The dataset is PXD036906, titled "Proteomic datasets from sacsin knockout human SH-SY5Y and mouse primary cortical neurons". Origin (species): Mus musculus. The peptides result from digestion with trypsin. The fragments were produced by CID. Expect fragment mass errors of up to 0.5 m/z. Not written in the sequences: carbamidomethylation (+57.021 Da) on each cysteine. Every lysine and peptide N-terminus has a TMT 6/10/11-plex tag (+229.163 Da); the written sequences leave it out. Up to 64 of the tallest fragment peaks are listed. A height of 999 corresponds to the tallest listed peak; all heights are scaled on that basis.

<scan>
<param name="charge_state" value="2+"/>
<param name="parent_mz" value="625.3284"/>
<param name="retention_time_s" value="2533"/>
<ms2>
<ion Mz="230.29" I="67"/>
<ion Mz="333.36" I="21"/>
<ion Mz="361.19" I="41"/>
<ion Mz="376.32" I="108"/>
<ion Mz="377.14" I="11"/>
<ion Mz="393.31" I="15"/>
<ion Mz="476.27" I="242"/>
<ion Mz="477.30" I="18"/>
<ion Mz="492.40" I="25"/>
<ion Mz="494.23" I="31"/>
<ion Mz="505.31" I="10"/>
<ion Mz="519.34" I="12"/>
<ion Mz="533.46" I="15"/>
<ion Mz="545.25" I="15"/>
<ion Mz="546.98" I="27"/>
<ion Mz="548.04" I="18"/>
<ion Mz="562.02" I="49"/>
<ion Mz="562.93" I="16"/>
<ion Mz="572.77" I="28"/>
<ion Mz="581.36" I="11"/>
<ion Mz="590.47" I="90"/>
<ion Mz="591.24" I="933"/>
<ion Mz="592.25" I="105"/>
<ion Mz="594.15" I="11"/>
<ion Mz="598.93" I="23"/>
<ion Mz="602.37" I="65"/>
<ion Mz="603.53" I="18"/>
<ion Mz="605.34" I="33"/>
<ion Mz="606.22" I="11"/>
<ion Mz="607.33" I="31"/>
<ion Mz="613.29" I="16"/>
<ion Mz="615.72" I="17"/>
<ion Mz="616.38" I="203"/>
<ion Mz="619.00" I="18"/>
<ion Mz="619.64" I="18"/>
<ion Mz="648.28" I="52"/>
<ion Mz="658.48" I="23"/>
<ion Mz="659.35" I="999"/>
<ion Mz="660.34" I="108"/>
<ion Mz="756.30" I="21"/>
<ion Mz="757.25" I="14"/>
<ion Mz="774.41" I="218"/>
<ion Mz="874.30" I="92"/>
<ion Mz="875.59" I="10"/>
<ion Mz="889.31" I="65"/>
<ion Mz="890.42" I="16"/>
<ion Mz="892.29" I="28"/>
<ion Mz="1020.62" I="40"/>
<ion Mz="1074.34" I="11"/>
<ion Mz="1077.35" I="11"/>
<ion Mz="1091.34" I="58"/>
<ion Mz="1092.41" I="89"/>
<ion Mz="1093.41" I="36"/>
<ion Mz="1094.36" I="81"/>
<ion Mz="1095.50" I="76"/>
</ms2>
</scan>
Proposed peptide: MDDGPEK
Confidence: very high
Monoisotopic mass: 1248.6426 Da
Error: -0.3 ppm
Bonds covered: 6 of 6
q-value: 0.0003
From protein: Oxysterol-binding protein-related protein 2 (Osbpl2, Q8BX94)
Taxon: Mus musculus
Ions assigned: 361.19 (b1), 376.32 (y1), 377.14 (y1 isotope), 476.27 (b2), 477.30 (b2 isotope), 505.31 (y2), 591.24 (b3), 592.25 (b3 isotope), 602.37 (y3), 603.53 (y3 isotope), 616.38 (parent-H2O++), 648.28 (b4), 659.35 (y4), 660.34 (y4 isotope), 756.30 (y5-H2O), 774.41 (y5), 874.30 (b6), 889.31 (y6), 890.42 (y6 isotope)